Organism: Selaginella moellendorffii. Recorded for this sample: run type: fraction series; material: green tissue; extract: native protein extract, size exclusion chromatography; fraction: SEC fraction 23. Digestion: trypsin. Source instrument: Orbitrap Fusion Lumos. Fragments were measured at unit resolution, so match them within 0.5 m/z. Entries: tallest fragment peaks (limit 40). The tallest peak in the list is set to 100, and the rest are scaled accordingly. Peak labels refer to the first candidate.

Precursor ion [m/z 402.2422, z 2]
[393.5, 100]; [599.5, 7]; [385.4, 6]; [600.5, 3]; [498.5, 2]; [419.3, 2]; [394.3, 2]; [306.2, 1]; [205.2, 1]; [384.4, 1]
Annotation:
385.4 y3 +PIR
599.5 y5 +TL
205.2 b2 +GF
306.2 b3 +T
419.3 b4 +L
393.5 p-H2O^2+
600.5 y5 iso1
Rank 1: GFTLPIR (near certain, 98%)
PTMs: none; Formula: C38H62N10O9; Theoretical neutral mass: 802.4701 Da; Mass error: -0.3 ppm; Backbone bonds with an ion: 3 of 6; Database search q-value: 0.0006; Observed mass: 802.470 Da; Order not fixed by the main ion series: G1-F2, P5-R7